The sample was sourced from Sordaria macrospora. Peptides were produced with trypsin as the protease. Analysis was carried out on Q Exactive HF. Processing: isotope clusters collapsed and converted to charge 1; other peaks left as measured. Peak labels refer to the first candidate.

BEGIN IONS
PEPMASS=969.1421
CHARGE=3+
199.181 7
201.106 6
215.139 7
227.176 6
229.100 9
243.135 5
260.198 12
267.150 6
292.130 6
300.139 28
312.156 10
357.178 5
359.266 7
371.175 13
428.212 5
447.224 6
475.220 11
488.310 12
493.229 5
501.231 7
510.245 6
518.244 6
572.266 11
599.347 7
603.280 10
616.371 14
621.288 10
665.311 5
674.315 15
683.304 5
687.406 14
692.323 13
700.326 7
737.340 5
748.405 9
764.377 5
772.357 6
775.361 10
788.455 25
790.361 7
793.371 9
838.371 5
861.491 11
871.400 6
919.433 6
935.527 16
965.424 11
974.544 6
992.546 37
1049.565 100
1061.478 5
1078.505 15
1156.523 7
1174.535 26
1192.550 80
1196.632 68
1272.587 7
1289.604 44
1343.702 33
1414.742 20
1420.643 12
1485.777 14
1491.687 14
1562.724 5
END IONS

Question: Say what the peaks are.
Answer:
- y2 +LK, 260.198
- y3 +V, 359.266
- y4 +E, 488.310
- y5 +Q, 616.371
- y6 +A, 687.406
- y7 +T, 788.455
- y8 +F, 935.527
- y9 +G, 992.546
- y10 +G, 1049.565
- y11 +F, 1196.632
- y12 +F, 1343.702
- y13 +A, 1414.742
- y14 +A, 1485.777
- b2 +EL, 243.135
- b4 +SY, 493.229
- b5 +Q, 621.288
- b6 +A, 692.323
- b7 +T, 793.371
- b9 +GD, 965.424
- b10 +L, 1078.505
- b11 +N, 1192.550
- b12 +P, 1289.604
- b13 +M, 1420.643
- b14 +A, 1491.687
- b15 +A, 1562.724
- y5-17, 599.347
- b3-18, 312.156
- b4-18, 475.220
- b5-18, 603.280
- b6-18, 674.315
- b7-18, 775.361
- b10-17, 1061.478
- b11-18, 1174.535
- b12-17, 1272.587
- a2, 215.139
- internal PM-28, 201.106
- internal PM, 229.100
- internal YQ, 292.130
- internal PMA, 300.139
- internal QEV, 357.178
- internal PMAA, 371.175
- internal AQEV, 428.212
- internal PMAAF, 518.244
- internal PMAAFF, 665.311

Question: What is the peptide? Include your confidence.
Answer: ELSYQATGDLNPMAAFFGGFTAQEVLK
Est. probability: 0.99

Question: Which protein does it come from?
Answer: Ubiquitin-activating enzyme E1 1 (SMACR_01774, A0A8S9A3E3), residues 361 to 387.